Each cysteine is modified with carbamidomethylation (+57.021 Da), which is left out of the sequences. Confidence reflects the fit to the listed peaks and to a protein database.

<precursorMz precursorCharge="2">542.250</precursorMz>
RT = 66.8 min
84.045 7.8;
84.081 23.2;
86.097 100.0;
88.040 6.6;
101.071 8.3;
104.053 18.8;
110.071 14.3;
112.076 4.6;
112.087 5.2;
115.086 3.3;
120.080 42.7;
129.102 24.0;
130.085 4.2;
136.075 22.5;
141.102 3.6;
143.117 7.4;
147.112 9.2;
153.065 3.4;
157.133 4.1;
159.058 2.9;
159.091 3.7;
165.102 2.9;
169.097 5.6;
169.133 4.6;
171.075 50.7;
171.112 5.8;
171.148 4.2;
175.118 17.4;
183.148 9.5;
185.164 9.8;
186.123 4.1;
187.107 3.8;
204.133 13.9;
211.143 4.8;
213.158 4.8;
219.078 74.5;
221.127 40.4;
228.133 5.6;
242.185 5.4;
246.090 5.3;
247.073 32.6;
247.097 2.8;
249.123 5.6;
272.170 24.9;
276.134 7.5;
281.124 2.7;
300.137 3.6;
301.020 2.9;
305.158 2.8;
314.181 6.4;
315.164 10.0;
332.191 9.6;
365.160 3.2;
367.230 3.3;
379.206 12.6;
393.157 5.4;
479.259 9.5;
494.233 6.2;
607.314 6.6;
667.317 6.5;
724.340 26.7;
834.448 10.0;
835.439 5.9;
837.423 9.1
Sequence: DMLGGMFQGK, 99%
Modifications: none; Bonds covered: 7 of 9; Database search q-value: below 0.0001; Protein: ATP-dependent protease ATPase subunit HslU (hslU, A0A0K2G716); Organism: Nitrospira moscoviensis; Observed mass: 1082.485 Da
Ions assigned:
m/z 84.045: Q-NH3 immonium
m/z 84.081: K-NH3 immonium
m/z 86.097: L/I immonium
m/z 88.040: a1
m/z 101.071: Q immonium
m/z 104.053: M immonium
m/z 120.080: F immonium
m/z 129.102: y1-H2O
m/z 130.085: y1-NH3
m/z 143.117: internal LG-CO
m/z 147.112: y1
m/z 171.112: internal LG
m/z 186.123: y2-H2O
m/z 187.107: y2-NH3
m/z 204.133: y2
m/z 219.078: a2
m/z 228.133: internal LGG
m/z 246.090: internal GGM
m/z 247.073: b2
m/z 276.134: internal FQ
m/z 314.181: y3-H2O
m/z 315.164: y3-NH3
m/z 332.191: y3
m/z 393.157: internal GGMF
m/z 479.259: y4
m/z 667.317: y6
m/z 724.340: y7
m/z 837.423: y8

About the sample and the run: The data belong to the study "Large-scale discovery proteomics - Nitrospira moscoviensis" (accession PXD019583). The sample is from Nitrospira moscoviensis. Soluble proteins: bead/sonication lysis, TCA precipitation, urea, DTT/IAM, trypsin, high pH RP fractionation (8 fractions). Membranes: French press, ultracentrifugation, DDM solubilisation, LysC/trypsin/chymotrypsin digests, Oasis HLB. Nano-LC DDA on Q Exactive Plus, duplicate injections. Experimental condition: run type: fraction series; strain: M-1; genome: NZ_CP011801.1; material: cells; medium: NOB mineral salts medium with nitrite; setting: membrane bioreactor, steady state; extract: soluble protein fraction, high pH reversed-phase fractionated; fraction: high pH fraction 6. Enzymatic digestion was performed using trypsin.